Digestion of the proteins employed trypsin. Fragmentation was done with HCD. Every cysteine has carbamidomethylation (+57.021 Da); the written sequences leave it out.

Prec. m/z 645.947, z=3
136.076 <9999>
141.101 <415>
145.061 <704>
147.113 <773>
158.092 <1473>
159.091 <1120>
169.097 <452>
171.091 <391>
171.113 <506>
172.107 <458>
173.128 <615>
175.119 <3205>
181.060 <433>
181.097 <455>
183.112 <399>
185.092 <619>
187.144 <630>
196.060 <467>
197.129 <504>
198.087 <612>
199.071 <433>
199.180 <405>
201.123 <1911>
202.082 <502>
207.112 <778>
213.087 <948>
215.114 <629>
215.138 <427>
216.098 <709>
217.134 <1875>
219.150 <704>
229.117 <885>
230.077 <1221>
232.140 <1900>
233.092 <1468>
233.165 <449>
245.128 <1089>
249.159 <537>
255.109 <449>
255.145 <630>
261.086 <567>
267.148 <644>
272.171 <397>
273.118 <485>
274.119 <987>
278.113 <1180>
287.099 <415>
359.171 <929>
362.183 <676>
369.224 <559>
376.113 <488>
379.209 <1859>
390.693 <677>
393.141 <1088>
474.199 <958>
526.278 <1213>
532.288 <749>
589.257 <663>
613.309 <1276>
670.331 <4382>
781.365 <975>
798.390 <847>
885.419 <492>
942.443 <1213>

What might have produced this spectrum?
YNDPFNDGAGSQGSFFGR
Probability correct: 0.99
Other possibilities: n/a

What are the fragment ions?
136.076  Imm-Y
145.061  internal GS
158.092  y1-17
175.119  y1
185.092  internal DP-28
198.087  internal SQ-18
202.082  internal ND-28
213.087  internal DP
215.114  y2-17
216.098  internal SQ
217.134  internal PF-28
230.077  internal ND
232.140  y2
245.128  internal PF
255.109  internal GSQ-18
261.086  b2-17
273.118  internal GSQ
278.113  b2
287.099  internal NDG
359.171  internal PFN
362.183  y3-17
376.113  b3-17
379.209  y3
390.693  y7-18^2+
393.141  b3
474.199  internal NDPF
526.278  y4
613.309  y5
670.331  y6
781.365  y7-17
798.390  y7
885.419  y8
942.443  y9

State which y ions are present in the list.
y1, y2, y3, y4, y5, y6, y7, y8 and y9.

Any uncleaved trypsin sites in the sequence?
Zero.

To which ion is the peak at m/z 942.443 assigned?
Peak m/z 942.443 -> y9: the last 9 residues (GSQGSFFGR), charge 1+.

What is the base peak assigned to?
m/z 136.076 is due to Imm-Y, that is, the immonium ion of tyrosine.